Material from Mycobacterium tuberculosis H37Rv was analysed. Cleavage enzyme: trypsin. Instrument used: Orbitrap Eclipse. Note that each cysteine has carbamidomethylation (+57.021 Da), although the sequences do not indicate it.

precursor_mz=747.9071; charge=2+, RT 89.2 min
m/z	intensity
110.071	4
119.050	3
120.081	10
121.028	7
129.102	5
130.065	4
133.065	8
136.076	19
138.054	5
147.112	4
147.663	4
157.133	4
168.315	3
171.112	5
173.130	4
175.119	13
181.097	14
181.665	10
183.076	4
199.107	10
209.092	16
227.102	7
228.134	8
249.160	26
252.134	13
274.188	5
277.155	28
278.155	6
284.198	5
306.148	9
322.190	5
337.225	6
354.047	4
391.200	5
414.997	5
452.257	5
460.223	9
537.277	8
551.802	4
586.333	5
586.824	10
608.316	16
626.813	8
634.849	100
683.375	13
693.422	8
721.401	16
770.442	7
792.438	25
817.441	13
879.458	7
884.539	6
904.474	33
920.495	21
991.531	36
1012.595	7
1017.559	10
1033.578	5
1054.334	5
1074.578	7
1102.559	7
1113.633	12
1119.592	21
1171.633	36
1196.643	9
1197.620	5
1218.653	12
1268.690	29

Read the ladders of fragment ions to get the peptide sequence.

Charge 2+ and m/z 747.9071 put the neutral mass of the precursor at 1493.800 Da.

y ladder as read from the C-terminus, with water plus a proton (19.018) as the base:
y1 175.119: +156.101 = R
y2 322.190: +147.071 = F
y4 537.277: +215.087 = a gap that could be N + T, or Q + S
y5 608.316: +71.039 = A
y6 721.401: +113.085 = L/I
y7 792.438: +71.037 = A
y8 920.495: +128.057 = Q
y9 991.531: +71.036 = A
y10 1119.592: +128.061 = Q
y11 1218.653: +99.061 = V
Interval from the last y ion to the full peptide (MH+): 276.15 = a gap that could be L/I + Y

So far the sequence reads <gap 276.15>VQAQALA<gap 215.087>FR, with masses in place of the unread parts. Mass does not tell L from I, so L stands for either.

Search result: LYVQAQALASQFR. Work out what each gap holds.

276.15: LY, 276.147 by calculation
215.087: SQ, 215.091 by calculation
Whole peptide: calculated 1493.799 Da, measured 1493.800.

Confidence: 0.99
Annotation: [(120.081, "imm. F"), (136.076, "imm. Y"), (175.119, "y1"), (249.160, "a2"), (277.155, "b2"), (322.190, "y2"), (391.200, "internal YVQ"), (537.277, "y4"), (608.316, "y5"), (721.401, "y6"), (792.438, "y7"), (920.495, "y8"), (991.531, "y9"), (1102.559, "y10-NH3"), (1119.592, "y10"), (1218.653, "y11")]